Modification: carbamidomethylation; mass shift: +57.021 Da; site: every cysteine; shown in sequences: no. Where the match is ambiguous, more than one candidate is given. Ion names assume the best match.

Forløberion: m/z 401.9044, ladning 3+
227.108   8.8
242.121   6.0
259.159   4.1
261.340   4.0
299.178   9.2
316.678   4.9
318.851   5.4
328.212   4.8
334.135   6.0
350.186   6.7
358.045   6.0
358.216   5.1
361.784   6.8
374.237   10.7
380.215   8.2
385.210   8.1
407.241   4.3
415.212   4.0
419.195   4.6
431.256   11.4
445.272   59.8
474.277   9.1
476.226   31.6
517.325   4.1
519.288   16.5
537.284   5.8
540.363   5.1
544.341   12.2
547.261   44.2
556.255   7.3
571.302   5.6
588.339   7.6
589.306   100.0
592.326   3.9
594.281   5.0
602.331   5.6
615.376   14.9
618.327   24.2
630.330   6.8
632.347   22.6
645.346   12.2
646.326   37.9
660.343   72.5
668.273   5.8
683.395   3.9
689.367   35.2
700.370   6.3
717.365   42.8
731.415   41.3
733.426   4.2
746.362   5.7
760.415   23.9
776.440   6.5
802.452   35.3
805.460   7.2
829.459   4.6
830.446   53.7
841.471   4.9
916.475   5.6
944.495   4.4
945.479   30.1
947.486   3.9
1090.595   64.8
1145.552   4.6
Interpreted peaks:
589.306  b5
660.343  b6
1090.595  y10
445.272  y4
830.446  b8
802.452  a8
632.347  a6
615.376  y6
544.341  y5
374.237  y3
474.277  b4
334.135  internal FDA
537.284  y10-NH3++
571.302  b5-H2O
Likeliest peptide: IGRFDAVAINK
Posterior probability: 90%
PTMs: none
Error: +11.8 ppm
Intensity explained: 46%
Bonds covered: 6 of 10
Stretches of unproven order: G2-F4, I9-K11

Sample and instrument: Proteins were proteolysed with trypsin. The experiment used timsTOF Pro as its mass spectrometer.